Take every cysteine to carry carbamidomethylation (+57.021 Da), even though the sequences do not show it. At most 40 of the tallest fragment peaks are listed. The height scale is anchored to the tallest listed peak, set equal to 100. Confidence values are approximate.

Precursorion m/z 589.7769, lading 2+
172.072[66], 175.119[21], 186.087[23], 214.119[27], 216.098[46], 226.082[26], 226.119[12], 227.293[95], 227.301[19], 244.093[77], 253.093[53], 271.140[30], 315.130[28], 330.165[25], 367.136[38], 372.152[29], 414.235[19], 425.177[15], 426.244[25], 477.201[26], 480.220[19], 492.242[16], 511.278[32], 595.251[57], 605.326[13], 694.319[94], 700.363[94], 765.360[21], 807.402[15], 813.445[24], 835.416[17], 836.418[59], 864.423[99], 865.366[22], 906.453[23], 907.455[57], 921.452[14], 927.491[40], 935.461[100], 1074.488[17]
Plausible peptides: unassigned

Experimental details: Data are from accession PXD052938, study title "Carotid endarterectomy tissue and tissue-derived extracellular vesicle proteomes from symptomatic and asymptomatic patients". The biological material was derived from Homo sapiens. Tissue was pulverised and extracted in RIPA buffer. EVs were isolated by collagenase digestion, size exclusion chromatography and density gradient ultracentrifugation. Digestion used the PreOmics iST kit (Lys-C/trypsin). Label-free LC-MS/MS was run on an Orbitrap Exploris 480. Digested with trypsin. Run on Orbitrap Exploris 480, fragmented with HCD.